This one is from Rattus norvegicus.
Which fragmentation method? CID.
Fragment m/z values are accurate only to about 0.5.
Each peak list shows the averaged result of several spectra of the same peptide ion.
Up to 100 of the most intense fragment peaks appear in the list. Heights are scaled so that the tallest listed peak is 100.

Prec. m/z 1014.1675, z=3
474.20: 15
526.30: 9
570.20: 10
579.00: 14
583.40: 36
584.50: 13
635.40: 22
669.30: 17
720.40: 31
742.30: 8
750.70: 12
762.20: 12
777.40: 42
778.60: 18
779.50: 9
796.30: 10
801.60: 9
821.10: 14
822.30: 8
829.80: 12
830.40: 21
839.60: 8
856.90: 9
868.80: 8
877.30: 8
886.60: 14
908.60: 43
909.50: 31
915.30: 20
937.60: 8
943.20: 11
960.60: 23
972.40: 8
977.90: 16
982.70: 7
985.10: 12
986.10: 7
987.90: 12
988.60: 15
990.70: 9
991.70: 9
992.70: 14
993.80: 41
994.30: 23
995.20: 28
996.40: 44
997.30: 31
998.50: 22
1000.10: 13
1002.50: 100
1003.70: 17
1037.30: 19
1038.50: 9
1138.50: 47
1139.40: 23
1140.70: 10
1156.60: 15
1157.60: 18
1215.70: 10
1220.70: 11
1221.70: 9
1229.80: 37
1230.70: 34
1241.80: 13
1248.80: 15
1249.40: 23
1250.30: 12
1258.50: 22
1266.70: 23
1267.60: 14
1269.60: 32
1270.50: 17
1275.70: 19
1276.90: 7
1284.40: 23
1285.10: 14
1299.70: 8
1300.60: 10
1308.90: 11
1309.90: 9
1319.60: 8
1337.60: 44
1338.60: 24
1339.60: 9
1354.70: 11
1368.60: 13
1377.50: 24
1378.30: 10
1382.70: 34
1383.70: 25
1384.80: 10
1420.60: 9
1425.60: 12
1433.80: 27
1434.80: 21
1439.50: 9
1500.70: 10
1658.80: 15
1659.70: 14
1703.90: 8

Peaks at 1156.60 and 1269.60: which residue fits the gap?
Measured gap 113.00 versus residue mass 113.08: a match to leucine or isoleucine (L/I).

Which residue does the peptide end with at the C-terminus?
Arginine, symbol R.

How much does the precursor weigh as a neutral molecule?
A neutral mass of 3039.481 Da follows from (m/z − 1.00728) × 3.

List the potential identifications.
WMRPSQELQIIGTYAQTEMGHGTHLR (99%)

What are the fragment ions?
mz,ion
474.20,b3+
526.30,y4+
579.00,b9++
583.40,y5+
584.50,y5+ isotope
635.40,b10++
669.30,y12++
720.40,y6+
777.40,y7+
778.60,y7+ isotope
801.60,y14++
829.80,y15++
877.30,y16-H2O++
886.60,y16++
908.60,y24+++ or y8+
943.20,y17++ or b16-H2O++
1002.50,b17++
1138.50,y10+
1139.40,y10+ isotope
1156.60,b9+
1220.70,b21-H2O++
1229.80,b21++
1266.70,y11+
1267.60,y11+ isotope
1269.60,b10+
1270.50,b10+ isotope
1284.40,y23++
1299.70,b23-H2O++
1308.90,b23++
1319.60,y12-H2O+
1337.60,y12+
1338.60,y12+ isotope
1354.70,a11+
1382.70,b11+
1383.70,b11+ isotope
1433.80,b25++
1500.70,y13+
1658.80,y15+
1659.70,y15+ isotope
1703.90,b14+

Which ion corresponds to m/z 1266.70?
The peak at m/z 1266.70 is y11+: the last 11 residues (QTEMGHGTHLR), charge 1+.

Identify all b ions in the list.
b3, b9, b10, b11, b14, b17, b21, b23 and b25.

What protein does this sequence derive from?
Peroxisomal acyl-coenzyme A oxidase 1 (Acox1, P07872), residues 123 to 148.